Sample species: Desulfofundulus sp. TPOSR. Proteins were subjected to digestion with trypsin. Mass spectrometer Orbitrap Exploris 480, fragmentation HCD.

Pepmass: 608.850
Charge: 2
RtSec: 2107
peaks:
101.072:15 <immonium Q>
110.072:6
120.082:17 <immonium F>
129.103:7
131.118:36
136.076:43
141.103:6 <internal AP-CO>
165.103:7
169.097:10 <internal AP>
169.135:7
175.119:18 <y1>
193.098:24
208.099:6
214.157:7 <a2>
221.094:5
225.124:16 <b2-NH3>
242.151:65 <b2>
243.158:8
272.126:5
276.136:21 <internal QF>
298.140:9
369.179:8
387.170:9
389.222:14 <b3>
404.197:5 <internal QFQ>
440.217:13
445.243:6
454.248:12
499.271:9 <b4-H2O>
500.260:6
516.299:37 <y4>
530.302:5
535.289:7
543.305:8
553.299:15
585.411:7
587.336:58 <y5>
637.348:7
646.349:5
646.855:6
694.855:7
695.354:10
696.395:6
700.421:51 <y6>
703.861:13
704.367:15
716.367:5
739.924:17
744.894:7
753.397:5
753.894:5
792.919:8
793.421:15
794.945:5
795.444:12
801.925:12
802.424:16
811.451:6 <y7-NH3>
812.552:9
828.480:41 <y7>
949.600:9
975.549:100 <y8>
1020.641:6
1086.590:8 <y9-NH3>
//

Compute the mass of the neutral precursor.
1215.685 Da, calculated as (m/z − 1.00728) × 2.

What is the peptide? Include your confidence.
- LQFQIAPMIR, probability 99%

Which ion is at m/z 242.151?
It is b2 at m/z 242.151: the first 2 residues (LQ), charge 1+.